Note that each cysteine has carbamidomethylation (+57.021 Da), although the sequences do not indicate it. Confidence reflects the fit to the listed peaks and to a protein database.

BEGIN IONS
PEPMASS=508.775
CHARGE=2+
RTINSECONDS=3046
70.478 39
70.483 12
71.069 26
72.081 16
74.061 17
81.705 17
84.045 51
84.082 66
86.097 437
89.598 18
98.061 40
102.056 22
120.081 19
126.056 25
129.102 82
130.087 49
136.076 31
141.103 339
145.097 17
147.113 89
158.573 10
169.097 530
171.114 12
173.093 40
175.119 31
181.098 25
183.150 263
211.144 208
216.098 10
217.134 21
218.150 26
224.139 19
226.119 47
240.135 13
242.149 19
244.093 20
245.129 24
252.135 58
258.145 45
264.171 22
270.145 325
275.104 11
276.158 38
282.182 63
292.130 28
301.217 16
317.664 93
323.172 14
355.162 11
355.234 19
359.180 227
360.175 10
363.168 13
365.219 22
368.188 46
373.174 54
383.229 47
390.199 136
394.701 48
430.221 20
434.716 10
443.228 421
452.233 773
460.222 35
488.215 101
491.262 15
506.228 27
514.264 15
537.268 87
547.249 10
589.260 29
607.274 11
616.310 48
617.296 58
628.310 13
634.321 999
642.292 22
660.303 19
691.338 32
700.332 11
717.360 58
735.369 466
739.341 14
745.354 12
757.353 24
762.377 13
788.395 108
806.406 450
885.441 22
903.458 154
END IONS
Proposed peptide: LPATPFNEK
Est. probability: 0.99
Competing matches: -
Modifications: none
Theoretical neutral mass: 1015.5338 Da
Matched intensity: 90%
Protein match: Peptidase, M16 family (PBR_0432, D8DUF2)
Residues: 286-294
Organism: Segatella baroniae
Precursor neutral mass: 1015.535 Da
Peak labels:
- y5, 634.321
- y8++, 452.233
- PA internal, 169.097
- y6, 735.369
- y7, 806.406
- Imm-L/I, 86.097
- y8-H2O++, 443.228
- PA-CO internal, 141.103
- PAT internal, 270.145
- a2, 183.150
- y6-H2O++, 359.180
- b2, 211.144
- y8, 903.458
- y3, 390.199
- y7-H2O, 788.395
- PFNE internal, 488.215
- y5++, 317.664
- y1, 147.113
- y4, 537.268
- y1-H2O, 129.102
- Imm-K-NH3, 84.082
- b3, 282.182
- y5-NH3, 617.296
- PAT-H2O internal, 252.135
- y6-H2O, 717.360
- y3-NH3, 373.174
- Imm-E-H2O, 84.045
- y1-NH3, 130.087
- y7-H2O++, 394.701
- y5-H2O, 616.310
- b4, 383.229
- y6++, 368.188
- y2-H2O, 258.145
- AT internal, 173.093
- y2, 276.158
- TPFN internal, 460.222
- PF internal, 245.129
- y8-H2O, 885.441
- Imm-E, 102.056
- b3-H2O, 264.171
- b4-H2O, 365.219
- PF-CO internal, 217.134
- NE internal, 244.093
- Imm-F, 120.081
- a4, 355.234
- Imm-T, 74.061
- AT-CO internal, 145.097
- PATPF internal, 514.264
- PATPFN internal, 628.310
- NE-CO internal, 216.098

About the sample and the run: Taxon: Segatella baroniae B14. Experimental condition: strain: B14; material: cells; medium: M2-B. Peptides were produced with trypsin as the protease. These are HCD spectra acquired on Q Exactive HF.